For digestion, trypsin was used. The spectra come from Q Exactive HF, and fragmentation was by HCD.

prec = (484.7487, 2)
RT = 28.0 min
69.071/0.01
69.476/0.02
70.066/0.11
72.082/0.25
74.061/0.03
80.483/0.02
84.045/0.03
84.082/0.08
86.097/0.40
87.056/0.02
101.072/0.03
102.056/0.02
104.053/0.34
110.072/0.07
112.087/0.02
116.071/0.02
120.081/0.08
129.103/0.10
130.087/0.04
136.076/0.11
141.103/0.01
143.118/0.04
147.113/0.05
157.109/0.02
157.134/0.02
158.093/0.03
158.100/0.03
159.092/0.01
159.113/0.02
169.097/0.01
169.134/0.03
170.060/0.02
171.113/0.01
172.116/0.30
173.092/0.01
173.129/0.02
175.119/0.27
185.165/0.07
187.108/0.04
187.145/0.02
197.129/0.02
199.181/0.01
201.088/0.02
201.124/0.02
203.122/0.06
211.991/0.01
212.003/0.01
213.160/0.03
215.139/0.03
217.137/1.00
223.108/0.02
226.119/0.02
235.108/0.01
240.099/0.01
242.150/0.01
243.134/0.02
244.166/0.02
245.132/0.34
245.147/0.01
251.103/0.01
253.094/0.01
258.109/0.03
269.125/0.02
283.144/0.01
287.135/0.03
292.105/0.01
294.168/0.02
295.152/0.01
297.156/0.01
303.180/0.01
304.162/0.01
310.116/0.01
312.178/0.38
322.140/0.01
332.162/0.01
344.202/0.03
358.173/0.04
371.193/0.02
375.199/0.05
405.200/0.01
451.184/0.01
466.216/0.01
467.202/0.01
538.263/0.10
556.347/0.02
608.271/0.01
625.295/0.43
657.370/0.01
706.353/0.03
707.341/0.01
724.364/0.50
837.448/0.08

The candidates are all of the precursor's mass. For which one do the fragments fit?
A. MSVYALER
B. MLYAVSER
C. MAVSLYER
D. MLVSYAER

Final answer: D, MLVSYAER. Ion types: b and y; matched: 3 for A, 5 for B, 3 for C and 9 for D.

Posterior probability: 0.99
Explained peaks: y(1) 175.119, y(2) 304.162, y(3) 375.199, y(4) 538.263, y(5) 625.295, y(6) 724.364, y(7) 837.448, b(2) 245.132, b(3) 344.202, y(1)-H2O 157.109, y(1)-NH3 158.093, y(2)-NH3 287.135, y(3)-NH3 358.173, y(5)-NH3 608.271, y(6)-H2O 706.353, y(6)-NH3 707.341, a(2) 217.137, internal-VS-CO 159.113, internal-VS-H2O 169.097, internal-AE-CO 173.092, internal-LV-CO 185.165, internal-VS 187.108, internal-AE 201.088, internal-LV 213.160, internal-SY-CO 223.108, internal-YA 235.108, internal-SY 251.103, internal-SYA 322.140, internal-SYAE 451.184, Imm-V 72.082, Imm-E-H2O 84.045, Imm-L/I 86.097, Imm-E 102.056, Imm-M 104.053, Imm-R-NH3 112.087, Imm-Y 136.076